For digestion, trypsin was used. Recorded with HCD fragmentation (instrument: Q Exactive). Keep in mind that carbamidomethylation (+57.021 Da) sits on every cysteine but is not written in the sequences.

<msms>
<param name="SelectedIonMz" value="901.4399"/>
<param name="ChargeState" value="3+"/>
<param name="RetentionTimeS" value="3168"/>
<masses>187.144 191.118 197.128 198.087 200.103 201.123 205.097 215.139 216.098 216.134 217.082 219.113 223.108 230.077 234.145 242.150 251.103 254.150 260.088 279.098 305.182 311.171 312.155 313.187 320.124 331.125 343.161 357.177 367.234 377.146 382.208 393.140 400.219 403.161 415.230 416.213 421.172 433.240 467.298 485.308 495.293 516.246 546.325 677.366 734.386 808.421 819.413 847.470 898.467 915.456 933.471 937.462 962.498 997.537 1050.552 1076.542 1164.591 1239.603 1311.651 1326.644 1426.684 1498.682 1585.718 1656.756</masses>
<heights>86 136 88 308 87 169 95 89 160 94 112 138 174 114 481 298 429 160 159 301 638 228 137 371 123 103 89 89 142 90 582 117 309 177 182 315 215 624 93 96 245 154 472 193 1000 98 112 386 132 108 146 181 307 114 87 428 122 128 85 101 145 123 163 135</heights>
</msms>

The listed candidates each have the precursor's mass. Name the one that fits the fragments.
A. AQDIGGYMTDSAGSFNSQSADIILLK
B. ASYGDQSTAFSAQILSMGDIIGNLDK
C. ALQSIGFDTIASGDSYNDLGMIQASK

Option C. Count of matched b and y ions: 2 for A, 1 for B and 17 for C.

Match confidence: firm, 99%
Peak labels: 187.14: internal TI-CO, 197.13: internal TI-H2O, 198.09: internal QS-H2O, 200.10: internal QA, 201.12: internal SI, 205.10: internal GF, 215.14: internal TI, 216.10: internal QS, 216.13: y(2)-H2O, 217.08: internal DT, 223.11: internal SY-CO, 230.08: internal ND, 234.15: y(2), 242.15: internal LQ, 251.10: internal SY, 260.09: internal SGD, 305.18: y(3), 313.19: b(3), 320.12: internal GFD, 331.13: internal ASGD, 343.16: internal NDL, 382.21: b(4)-H2O, 393.14: internal YND, 400.22: b(4), 415.23: y(4)-H2O, 416.21: y(4)-NH3, 421.17: internal GFDT, 433.24: y(4), 495.29: b(5)-H2O, 546.33: y(5), 677.37: y(6), 734.39: y(7), 847.47: y(8), 915.46: b(9)-H2O, 933.47: b(9), 962.50: y(9), 1076.54: y(10), 1239.60: y(11), 1326.64: y(12), 1498.68: y(14), 1585.72: y(15), 1656.76: y(16)